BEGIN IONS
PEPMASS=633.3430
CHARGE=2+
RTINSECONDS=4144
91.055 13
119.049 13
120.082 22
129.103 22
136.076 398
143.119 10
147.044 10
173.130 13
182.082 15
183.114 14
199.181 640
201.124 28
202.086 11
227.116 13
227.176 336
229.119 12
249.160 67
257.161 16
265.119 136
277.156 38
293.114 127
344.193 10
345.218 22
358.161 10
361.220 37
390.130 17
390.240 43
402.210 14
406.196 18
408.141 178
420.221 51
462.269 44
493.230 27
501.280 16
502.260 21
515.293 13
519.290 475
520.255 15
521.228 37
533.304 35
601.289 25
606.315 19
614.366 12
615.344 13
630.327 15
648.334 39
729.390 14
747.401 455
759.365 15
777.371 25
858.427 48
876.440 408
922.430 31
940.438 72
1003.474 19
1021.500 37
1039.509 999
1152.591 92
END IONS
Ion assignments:
  361.220 y3
  462.269 y4
  876.440 y8
  1039.509 y9
  520.255 y9^2
  1152.591 y10
  227.176 b2
  390.240 b3
  519.290 b4
  747.401 b6
  257.161 y2-NH3
  344.193 y3-NH3
  502.260 y5-NH3
  614.366 y6-H2O
  615.344 y6-NH3
  858.427 y8-H2O
  1021.500 y9-H2O
  501.280 b4-H2O
  729.390 b6-H2O
  199.181 a2
  201.124 DI-CO internal
  229.119 DI internal
  249.160 LY-CO internal
  265.119 YE-CO internal
  277.156 LY internal
  293.114 YE internal
  358.161 EDI internal
  390.130 YED-H2O internal
  402.210 GTSR internal
  406.196 LYE internal
  408.141 YED internal
  521.228 LYED internal
  136.076 imm. Y
Hits:
1. LLYEDIGTSRV (99%)
Modified residues: none | Theoretical neutral mass: 1264.6663 Da | Precursor error: +4.1 ppm | Source protein: Transmembrane protein adipocyte-associated 1 (TPRA1, Q86W33) | Species: Homo sapiens | Measured neutral mass: 1264.671 Da

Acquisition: The sample was sourced from Homo sapiens. Sample conditions: extract: MHC class I immunoprecipitated peptides. The workflow contained no protease digestion step. MS used: orbitrap.